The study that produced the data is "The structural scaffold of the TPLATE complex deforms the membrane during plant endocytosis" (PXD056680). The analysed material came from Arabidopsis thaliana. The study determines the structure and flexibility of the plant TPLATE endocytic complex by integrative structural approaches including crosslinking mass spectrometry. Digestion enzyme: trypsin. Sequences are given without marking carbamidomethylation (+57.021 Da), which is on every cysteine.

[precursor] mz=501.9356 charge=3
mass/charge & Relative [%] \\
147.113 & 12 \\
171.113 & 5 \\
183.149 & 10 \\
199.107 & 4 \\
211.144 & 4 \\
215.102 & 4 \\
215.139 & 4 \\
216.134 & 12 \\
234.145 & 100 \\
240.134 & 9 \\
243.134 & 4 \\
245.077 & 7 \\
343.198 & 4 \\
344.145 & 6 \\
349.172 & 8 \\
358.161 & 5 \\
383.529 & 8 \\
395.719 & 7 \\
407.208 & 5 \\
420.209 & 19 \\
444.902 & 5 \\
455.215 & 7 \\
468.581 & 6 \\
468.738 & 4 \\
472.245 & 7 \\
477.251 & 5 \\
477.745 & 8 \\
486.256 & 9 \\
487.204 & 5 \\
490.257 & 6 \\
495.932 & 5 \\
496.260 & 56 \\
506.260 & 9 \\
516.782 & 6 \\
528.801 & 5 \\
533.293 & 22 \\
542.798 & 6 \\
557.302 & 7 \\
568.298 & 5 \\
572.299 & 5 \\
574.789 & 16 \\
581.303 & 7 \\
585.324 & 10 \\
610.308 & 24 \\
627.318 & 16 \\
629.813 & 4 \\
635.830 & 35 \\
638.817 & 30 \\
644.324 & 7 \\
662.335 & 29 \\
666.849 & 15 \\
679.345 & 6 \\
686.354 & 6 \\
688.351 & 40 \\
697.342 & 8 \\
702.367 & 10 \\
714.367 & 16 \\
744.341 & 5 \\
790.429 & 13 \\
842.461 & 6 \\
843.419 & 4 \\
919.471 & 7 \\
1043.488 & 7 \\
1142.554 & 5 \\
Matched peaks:
- y1, 147.113
- b2-NH3, 211.144
- VD internal, 215.102
- EL-CO internal, 215.139
- y2-H2O, 216.134
- y2, 234.145
- EL internal, 243.134
- DE internal, 245.077
- b3, 343.198
- VDE internal, 344.145
- y3, 349.172
- DEL internal, 358.161
- y7^2, 395.719
- y4, 420.209
- b4-NH3, 455.215
- b4, 472.245
- b8-H2O^2, 477.251
- b8-NH3^2, 477.745
- b8^2, 486.256
- DELE internal, 487.204
- p-H2O^3, 495.932
- p-NH3^3, 496.260
- y9^2, 516.782
- y5, 533.293
- b9^2, 542.798
- b5-NH3, 568.298
- y10-H2O^2, 572.299
- y10^2, 581.303
- b5, 585.324
- b11-NH3^2, 627.318
- y11-H2O^2, 629.813
- b11^2, 635.830
- y11^2, 638.817
- y6-H2O, 644.324
- y6, 662.335
- b12^2, 679.345
- y12^2, 688.351
- b6-NH3, 697.342
- b6, 714.367
- y7, 790.429
- b7, 842.461
- y8, 919.471
Proposed peptide: KVDELEKEIADSK [0.99]
Modified residues: none
Formula: C64H110N16O25
Intensity explained: 77%
Backbone bonds with an ion: 12 of 12
Taxon: Arabidopsis thaliana